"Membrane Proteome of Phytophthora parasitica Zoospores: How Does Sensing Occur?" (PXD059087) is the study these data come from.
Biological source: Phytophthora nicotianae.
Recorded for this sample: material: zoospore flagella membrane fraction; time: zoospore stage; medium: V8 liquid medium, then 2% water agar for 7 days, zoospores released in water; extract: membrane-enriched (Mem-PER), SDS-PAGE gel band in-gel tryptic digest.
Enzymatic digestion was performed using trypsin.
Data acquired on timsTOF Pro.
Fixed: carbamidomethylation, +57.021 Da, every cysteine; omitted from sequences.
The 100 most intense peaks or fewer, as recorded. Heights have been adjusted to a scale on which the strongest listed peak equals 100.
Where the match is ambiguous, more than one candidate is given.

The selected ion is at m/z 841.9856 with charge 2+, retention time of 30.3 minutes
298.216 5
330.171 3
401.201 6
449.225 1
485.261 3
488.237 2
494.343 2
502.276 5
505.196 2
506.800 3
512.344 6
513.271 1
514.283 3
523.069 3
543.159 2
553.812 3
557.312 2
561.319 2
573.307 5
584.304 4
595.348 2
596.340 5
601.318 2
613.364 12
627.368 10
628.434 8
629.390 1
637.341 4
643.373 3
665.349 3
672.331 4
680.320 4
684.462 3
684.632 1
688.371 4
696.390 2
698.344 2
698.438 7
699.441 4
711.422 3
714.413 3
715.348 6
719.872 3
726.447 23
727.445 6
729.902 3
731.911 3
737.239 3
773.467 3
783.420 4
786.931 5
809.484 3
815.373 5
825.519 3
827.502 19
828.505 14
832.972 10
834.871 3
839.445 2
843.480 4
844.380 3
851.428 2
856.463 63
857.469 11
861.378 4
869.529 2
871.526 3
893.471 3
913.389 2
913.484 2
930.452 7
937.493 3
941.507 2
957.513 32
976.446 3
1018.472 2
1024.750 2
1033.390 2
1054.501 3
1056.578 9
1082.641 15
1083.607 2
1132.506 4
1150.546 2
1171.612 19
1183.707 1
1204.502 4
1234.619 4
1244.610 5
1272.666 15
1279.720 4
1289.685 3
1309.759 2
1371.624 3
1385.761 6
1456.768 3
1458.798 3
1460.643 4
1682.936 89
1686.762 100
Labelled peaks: 502.28 is y4; 688.37 is y6 +SV; 856.46 is y8 +PA; 957.51 is y9 +T; 1056.58 is y10 +V; 1171.61 is y11 +D; 1272.67 is y12 +T; 1385.76 is y13 +L; 1456.77 is y14 +A; 298.22 is b3 +IIA; 512.34 is b5 +LT; 627.37 is b6 +D; 726.45 is b7 +V; 827.50 is b8 +T; 1309.76 is b13; 584.30 is y5-NH3; 839.45 is y8-NH3; 719.87 is y14-H2O(2+); 494.34 is b5-H2O; 809.48 is b8-H2O; 832.97 is precursor-H2O(2+); 727.45 is b7 M+1; 828.51 is b8 M+1; 857.47 is y8 M+1
Leading candidate: IIALTDVTPASVQQAR (confidence 90%)
Formula: C73H127N21O24
Precursor error: +12.1 ppm
Explained intensity: 39%
Cleavages seen: 10 of 15
Order not shown by the fragments: P9-A10, S11-V12, Q14-R16